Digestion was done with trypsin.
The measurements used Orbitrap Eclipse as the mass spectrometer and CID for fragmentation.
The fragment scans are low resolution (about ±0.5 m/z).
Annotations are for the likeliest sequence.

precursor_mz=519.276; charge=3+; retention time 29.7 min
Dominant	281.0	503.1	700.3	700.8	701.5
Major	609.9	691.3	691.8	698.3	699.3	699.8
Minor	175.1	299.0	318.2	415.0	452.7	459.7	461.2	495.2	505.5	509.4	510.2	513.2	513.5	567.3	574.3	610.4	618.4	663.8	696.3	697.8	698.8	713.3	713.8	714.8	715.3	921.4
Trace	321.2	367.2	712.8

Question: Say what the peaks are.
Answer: 175.1 (y1) | 318.2 (b3++) | 321.2 (y2-NH3) | 461.2 (y8++ or b2-H2O) | 495.2 (b6++) | 513.5 (parent-H2O+++) | 567.3 (y5) | 609.9 (b9++) | 618.4 (b3-NH3) | 691.3 (b10++) | 696.3 (y6) | 715.3 (b4-NH3) | 921.4 (y8)

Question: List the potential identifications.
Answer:
#1 (+304.21)-SSRPQESAAYR, 99%

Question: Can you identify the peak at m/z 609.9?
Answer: m/z 609.9: b9++, the first 9 residues (SSRPQESAA), charge 2+.

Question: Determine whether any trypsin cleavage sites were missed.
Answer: No missed sites.